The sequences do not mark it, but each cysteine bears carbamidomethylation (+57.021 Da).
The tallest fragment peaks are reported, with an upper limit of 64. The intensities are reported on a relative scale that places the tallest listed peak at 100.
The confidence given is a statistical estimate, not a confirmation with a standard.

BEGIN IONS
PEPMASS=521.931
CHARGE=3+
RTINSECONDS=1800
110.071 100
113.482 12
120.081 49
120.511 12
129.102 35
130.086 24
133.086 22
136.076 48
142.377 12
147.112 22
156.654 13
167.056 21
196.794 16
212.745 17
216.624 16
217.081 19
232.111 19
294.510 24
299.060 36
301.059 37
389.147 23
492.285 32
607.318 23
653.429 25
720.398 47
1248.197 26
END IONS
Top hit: CVEENIVLDTMLK
Confidence: 90%
Mods: only the fixed ones | Molecular formula: C66H114N16O23S2 | Calculated monoisotopic mass: 1562.7684 Da | Intensity explained: 31% | Backbone bonds with an ion: 5 of 12 | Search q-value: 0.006 | Order taken from the database: C1-E3, E4-V7, T10-L12
Assigned peaks:
ion	m/z
y1	147.112
y4	492.285
y5	607.318
y6	720.398
b3	389.147
y1-H2O	129.102
y1-NH3	130.086
a2	232.111

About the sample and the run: Sample details: organism: Helicobacter pylori. Digestion enzyme: trypsin.